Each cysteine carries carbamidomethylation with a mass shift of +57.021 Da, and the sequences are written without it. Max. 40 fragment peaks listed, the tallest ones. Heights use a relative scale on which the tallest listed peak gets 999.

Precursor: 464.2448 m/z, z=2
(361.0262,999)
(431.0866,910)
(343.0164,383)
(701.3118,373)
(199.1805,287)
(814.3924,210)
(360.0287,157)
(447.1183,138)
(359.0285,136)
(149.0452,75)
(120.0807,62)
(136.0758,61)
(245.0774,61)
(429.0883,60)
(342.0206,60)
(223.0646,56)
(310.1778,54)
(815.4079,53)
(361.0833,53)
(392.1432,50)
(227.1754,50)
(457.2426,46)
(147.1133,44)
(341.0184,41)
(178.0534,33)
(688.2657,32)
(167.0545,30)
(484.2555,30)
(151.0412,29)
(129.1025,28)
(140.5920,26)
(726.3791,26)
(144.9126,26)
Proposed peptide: LLDEFYK - 98%
Molecular formula: C45H66N8O13
Mass error: +0.1 ppm
Explained intensity: 27%
Cleavages seen: 5 of 6
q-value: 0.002
Taxon: Homo sapiens
Neutral mass: 926.475 Da
Specificity: one end was not made by the enzyme
Residues whose order the peaks leave open: D3-E4
Fragment assignments:
(361.0262,999) <unknown>
(431.0866,910) <unknown>
(343.0164,383) <unknown>
(701.3118,373) <y5>
(199.1805,287) <a2>
(814.3924,210) <y6>
(360.0287,157) <unknown>
(447.1183,138) <unknown>
(359.0285,136) <unknown>
(149.0452,75) <unknown>
(120.0807,62) <immonium F>
(136.0758,61) <immonium Y>
(245.0774,61) <unknown>
(429.0883,60) <unknown>
(342.0206,60) <unknown>
(223.0646,56) <unknown>
(310.1778,54) <y2>
(815.4079,53) <unknown>
(361.0833,53) <unknown>
(392.1432,50) <internal-DEF>
(227.1754,50) <b2>
(457.2426,46) <y3>
(147.1133,44) <y1>
(341.0184,41) <unknown>
(178.0534,33) <unknown>
(688.2657,32) <unknown>
(167.0545,30) <unknown>
(484.2555,30) <unknown>
(151.0412,29) <unknown>
(129.1025,28) <y1-H2O>
(140.5920,26) <unknown>
(726.3791,26) <unknown>
(144.9126,26) <unknown>

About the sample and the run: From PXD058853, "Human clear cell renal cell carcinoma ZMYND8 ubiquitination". organism=Homo sapiens. The sample: strain: HEK293T; material: cell lysate immunoprecipitate; genotype: overexpression of tagged ZMYND8, ubiquitin and SPOP. Proteolytic enzyme: trypsin. Acquired on LTQ Orbitrap Elite. Where isotope peaks gave a fragment's charge, it was converted to its singly charged m/z.